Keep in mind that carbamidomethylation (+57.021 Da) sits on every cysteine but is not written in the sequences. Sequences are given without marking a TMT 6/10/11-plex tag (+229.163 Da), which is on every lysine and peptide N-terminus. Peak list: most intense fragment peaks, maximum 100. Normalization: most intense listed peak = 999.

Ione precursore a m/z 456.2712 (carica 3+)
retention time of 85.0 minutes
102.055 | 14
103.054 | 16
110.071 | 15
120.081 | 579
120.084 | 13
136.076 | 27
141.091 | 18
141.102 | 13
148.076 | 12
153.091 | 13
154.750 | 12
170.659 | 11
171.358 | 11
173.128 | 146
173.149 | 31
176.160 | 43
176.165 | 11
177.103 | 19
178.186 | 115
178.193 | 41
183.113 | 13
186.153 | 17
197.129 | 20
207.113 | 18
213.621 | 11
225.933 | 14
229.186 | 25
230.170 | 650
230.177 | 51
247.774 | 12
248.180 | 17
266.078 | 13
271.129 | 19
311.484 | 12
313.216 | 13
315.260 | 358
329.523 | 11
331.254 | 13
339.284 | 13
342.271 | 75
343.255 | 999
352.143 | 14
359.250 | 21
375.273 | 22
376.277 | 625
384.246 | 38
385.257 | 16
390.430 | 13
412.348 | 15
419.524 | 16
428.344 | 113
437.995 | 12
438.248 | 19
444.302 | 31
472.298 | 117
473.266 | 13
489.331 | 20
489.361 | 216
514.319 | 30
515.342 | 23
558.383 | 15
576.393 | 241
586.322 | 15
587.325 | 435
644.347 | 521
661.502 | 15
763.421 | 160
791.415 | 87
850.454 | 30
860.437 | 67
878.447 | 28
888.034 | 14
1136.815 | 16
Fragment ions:
376.28,y1
489.36,y2
576.39,y3
343.26,b1
472.30,b2
587.33,b3
644.35,b4
791.42,b5
878.45,b6
359.25,y1-NH3
558.38,y3-H2O
860.44,b6-H2O
315.26,a1
444.30,a2
763.42,a5
850.45,a6
102.06,immonium E
120.08,immonium F
230.17,tag ion
Candidate: IEDGFSLK [0.99]
Modifications: only the fixed ones
Elemental formula: C57[13C]8H105N11[15N]2O18
Monoisotopic mass: 1365.7910 Da
Mass error: +0.6 ppm
Explained intensity: 79%
Cleavages seen: 7 of 7
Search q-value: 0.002
From protein: Antithrombin-III (SERPINC1, P01008)
Protein positions: 357-364
Stretches of unproven order: none

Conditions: The sample was sourced from Homo sapiens. Protein digestion was performed with trypsin. The instrument in this experiment was Q Exactive; ions were fragmented by HCD.